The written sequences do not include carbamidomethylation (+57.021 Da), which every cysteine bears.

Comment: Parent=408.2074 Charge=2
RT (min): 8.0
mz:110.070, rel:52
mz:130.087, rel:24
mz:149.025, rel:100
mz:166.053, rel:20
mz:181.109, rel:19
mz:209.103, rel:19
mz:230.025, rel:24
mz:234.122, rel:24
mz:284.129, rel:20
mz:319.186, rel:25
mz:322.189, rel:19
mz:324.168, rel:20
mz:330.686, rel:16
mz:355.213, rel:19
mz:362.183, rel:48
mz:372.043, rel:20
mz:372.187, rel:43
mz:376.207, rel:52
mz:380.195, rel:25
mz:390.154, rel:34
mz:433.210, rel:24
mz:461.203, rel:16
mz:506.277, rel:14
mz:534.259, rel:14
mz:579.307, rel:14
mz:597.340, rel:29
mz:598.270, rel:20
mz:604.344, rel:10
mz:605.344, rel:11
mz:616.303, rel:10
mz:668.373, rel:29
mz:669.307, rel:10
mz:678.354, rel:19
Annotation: imm. H at 110.070, y1-17 at 130.087, internal LHA at 322.189, y3 at 355.213, internal ELH-18 at 362.183, internal ELH at 380.195, b4 at 461.203, y5 at 597.340, b5 at 598.270, y6 at 668.373, b6 at 669.307
Candidate: M(+15.99)AELHAK
Confidence: confident
Modified residues: oxidation on M1
Monoisotopic mass: 814.4007 Da
Bonds covered: 5 of 6
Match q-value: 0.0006
Neutral mass: 814.400 Da
Order not shown by the fragments: E3-L4

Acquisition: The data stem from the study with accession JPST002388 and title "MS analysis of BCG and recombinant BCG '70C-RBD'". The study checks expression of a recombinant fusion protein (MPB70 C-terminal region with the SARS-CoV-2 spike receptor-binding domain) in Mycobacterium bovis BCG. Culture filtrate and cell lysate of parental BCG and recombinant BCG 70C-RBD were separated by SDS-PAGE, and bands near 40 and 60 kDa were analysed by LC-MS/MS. Sample details: organism: Mycobacterium bovis BCG; medium: Sauton medium; extract: SDS-PAGE gel band, in-gel trypsin digest. For digestion, trypsin was used. Analysis was carried out on TripleTOF 5600.